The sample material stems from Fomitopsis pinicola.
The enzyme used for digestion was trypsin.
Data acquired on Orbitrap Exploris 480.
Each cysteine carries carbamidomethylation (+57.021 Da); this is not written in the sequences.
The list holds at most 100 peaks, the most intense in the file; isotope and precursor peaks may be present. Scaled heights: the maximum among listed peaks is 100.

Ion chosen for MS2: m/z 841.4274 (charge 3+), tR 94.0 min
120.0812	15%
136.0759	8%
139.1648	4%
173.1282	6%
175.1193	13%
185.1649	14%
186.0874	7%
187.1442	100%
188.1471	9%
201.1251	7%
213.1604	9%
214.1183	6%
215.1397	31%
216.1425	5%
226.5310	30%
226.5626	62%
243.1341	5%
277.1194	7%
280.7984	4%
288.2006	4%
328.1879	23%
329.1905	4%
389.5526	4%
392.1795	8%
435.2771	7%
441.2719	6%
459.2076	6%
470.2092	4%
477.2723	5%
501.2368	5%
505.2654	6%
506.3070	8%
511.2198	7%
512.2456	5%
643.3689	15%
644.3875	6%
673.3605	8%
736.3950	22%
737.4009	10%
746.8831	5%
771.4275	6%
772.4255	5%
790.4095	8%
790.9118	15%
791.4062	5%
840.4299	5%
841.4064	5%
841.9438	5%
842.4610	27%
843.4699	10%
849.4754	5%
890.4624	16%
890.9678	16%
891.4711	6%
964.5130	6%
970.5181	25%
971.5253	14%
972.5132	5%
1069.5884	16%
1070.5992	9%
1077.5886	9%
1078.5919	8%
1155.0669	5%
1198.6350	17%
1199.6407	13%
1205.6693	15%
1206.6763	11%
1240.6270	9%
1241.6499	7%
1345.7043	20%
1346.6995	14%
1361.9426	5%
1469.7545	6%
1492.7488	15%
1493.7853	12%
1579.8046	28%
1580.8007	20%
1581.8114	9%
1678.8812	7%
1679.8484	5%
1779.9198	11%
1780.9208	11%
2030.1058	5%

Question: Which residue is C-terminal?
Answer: Arginine (R).

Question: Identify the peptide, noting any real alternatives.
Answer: TLEDANVTVSFFEVQAQHAFIR
Confidence: very high, 99%

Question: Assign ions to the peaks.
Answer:
175.1193	y1
288.2006	y2
435.2771	y3
506.3070	y4
643.3689	y5
771.4275	y6
970.5181	y8
1069.5884	y9
1198.6350	y10
1345.7043	y11
673.3605	y11++
1492.7488	y12
746.8831	y12++
1579.8046	y13
790.4095	y13++
1678.8812	y14
1779.9198	y15
890.4624	y15++
215.1397	b2
459.2076	b4
512.2456	b5-H2O
187.1442	a2
173.1282	int(VT-CO)
186.0874	int(AN)
201.1251	int(VT)
214.1183	int(NV)
243.1341	int(LE)
277.1194	int(FE)
511.2198	int(SFFE)
120.0812	imm. F
188.1471	a2 isotope
216.1425	b2 isotope
772.4255	y6 isotope
890.9678	y15++ isotope
891.4711	y15++ 2nd isotope
971.5253	y8 isotope
1070.5992	y9 isotope
1199.6407	y10 isotope
1346.6995	y11 isotope
1580.8007	y13 isotope
1581.8114	y13 2nd isotope
1780.9208	y15 isotope
Another precursor seems to contribute: LVDLYLDIPYVETK [z=2] - b2 213.1604, b3 328.1879, b4 441.2719, y7 849.4754, y9 1077.5886